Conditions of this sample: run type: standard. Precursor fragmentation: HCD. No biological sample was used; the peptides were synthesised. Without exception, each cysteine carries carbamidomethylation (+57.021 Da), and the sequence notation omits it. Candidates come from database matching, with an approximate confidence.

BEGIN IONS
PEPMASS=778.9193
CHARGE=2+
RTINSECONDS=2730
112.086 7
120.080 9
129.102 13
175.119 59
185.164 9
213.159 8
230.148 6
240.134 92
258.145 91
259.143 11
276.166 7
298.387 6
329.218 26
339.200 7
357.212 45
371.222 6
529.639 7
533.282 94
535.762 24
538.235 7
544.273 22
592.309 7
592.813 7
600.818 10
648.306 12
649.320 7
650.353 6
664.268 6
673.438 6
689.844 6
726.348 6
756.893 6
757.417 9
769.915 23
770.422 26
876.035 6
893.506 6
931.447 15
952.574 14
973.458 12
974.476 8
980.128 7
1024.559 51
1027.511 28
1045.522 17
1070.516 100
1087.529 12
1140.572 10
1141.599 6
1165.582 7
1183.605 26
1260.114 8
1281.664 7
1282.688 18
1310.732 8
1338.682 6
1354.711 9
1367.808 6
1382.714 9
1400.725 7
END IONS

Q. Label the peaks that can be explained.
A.
ion	m/z
y1	175.119
y2	276.166
y4	533.282
y5	648.306
y8	1087.529
y8(2+)	544.273
y9(2+)	600.818
y10(2+)	650.353
b3	258.145
b4	357.212
b9	1024.559
b11	1281.664
b12	1382.714
y2-17	259.143
y7-17	973.458
y8-17	1070.516
y8-17(2+)	535.762
y9-17	1183.605
y9-17(2+)	592.309
y10-17	1282.688
b3-18	240.134
b4-18	339.200
a3	230.148
a4	329.218
precursor-18(2+)	769.915
internal LV-28	185.164
internal LV	213.159
imm R-17	112.086
y9-17(2+) M+1	592.813
precursor-18(2+) M+1	770.422

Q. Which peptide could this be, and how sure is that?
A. GSLVLPWRDAWTR
ID confidence: high, 99%

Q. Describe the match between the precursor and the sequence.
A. Since the calculated m/z is 778.9202, the error works out to -1.2 ppm.

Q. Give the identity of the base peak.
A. That peak, m/z 1070.516, is y8-17: the last 8 residues (PWRDAWTR), charge 1+ after loss of ammonia.